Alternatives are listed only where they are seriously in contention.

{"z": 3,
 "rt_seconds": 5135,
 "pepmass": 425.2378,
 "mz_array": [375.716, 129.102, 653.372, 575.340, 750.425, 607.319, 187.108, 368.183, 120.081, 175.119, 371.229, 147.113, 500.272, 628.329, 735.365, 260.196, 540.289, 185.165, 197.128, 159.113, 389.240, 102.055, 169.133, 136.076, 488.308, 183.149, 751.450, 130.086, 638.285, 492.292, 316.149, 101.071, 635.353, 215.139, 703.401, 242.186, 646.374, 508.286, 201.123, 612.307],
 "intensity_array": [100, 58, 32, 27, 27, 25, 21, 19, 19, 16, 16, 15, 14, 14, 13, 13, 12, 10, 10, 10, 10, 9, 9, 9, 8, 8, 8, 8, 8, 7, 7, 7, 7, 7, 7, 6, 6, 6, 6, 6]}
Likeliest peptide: KLEEAGASVELK
Match probability: 0.99
Lower-ranked matches: none close
Calculated monoisotopic mass: 1272.6925 Da
Intensity explained: 35%
Measured neutral mass: 1272.692 Da
Marked peaks: 102.055 (Imm-E); 129.102 (y1-H2O); 130.086 (y1-NH3); 147.113 (y1); 242.186 (b2); 260.196 (y2); 316.149 (int(SVE)); 371.229 (b3); 389.240 (y3); 488.308 (y4); 500.272 (b4); 575.340 (y5); 628.329 (b6); 646.374 (y6); 703.401 (y7)

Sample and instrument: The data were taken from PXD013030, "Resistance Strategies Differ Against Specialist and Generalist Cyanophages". Sample details: organism: Synechococcus; treatment: cyanophage infection. Proteolysis was carried out with trypsin. Fragment spectra were generated by HCD and measured on Q Exactive.